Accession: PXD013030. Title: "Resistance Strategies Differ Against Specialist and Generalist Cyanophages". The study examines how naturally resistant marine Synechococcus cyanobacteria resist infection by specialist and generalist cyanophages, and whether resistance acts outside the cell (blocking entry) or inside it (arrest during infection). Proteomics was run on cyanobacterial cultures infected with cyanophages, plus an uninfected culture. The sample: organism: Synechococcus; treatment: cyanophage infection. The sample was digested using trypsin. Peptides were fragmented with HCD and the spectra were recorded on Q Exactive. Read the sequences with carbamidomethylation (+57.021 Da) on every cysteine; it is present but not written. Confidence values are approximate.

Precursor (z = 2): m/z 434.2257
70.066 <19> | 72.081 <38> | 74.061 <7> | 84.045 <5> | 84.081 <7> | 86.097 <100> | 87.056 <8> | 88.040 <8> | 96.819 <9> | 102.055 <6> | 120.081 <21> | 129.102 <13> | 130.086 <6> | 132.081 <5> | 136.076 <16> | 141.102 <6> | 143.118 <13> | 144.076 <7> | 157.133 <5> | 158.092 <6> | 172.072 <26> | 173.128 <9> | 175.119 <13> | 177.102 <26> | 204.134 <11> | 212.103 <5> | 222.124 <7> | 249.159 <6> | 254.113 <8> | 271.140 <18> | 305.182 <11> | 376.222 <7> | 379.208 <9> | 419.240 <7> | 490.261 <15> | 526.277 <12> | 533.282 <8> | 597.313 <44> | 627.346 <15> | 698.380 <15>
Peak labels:
* 175.119 = y1
* 379.208 = y3
* 526.277 = y4
* 597.313 = y5
* 172.072 = b2
* 271.140 = b3
* 158.092 = y1-NH3
* 254.113 = b3-NH3
* 87.056 = a1
* 144.076 = a2
* 72.081 = imm. V
* 120.081 = imm. F
Putative peptide: NGVAFFGR (confidence 0.99)
Modifications: none; Elemental formula: C40H58N12O10; Monoisotopic mass: 866.4399 Da; Intensity explained: 37%; Backbone bonds with an ion: 5 of 7; Observed mass: 866.437 Da; Order taken from the database: N1-G2, F6-G7